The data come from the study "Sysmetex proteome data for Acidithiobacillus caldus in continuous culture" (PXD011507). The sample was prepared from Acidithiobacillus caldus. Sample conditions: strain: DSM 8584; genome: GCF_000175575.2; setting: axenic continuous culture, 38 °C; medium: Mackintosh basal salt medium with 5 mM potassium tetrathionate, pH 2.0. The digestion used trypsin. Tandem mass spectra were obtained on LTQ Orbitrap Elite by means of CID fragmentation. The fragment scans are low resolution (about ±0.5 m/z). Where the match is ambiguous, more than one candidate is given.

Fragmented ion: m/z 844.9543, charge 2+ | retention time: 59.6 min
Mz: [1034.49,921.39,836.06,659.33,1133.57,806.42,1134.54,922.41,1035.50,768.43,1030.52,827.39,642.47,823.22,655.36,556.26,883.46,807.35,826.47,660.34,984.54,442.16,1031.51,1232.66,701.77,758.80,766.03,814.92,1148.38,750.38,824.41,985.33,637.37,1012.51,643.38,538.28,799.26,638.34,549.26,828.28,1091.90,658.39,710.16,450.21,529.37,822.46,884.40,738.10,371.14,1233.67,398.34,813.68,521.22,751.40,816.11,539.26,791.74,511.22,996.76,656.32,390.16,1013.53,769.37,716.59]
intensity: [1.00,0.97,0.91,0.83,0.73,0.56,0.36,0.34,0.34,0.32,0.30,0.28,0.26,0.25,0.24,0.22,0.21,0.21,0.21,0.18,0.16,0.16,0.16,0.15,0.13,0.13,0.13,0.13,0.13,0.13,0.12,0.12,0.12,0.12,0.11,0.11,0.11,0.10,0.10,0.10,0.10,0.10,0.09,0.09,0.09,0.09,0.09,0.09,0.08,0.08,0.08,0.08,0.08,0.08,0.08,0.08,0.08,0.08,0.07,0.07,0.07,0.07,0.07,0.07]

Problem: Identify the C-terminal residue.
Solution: It is arginine (R).

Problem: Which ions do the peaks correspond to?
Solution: {"y3": 390.16, "b6-H2O": 538.28, "b6": 556.26, "b7-H2O": 637.37, "b7": 655.36, "b7 13C": 656.32, "y6": 659.33, "y6 13C": 660.34, "b8-H2O": 750.38, "y14++": 766.03, "b8": 768.43, "b8 13C": 769.37, "y7": 806.42, "y7 13C": 807.35, "parent-H2O++": 836.06, "b9": 883.46, "b9 13C": 884.40, "y8": 921.39, "y8 13C": 922.41, "b10-H2O": 1012.51, "b10": 1030.52, "b10 13C": 1031.51, "y9": 1034.49, "y9 13C": 1035.50, "y10": 1133.57, "y10 13C": 1134.54, "y11": 1232.66, "y11 13C": 1233.67}

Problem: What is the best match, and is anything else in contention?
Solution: ASLGQVVIDFPTAQSR
Confidence: very strong, 99%

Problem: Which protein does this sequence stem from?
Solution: 5-methylthioadenosine/S-adenosylhomocysteine deaminase (mtaD, A0A1E7YS57), residues 149 to 164.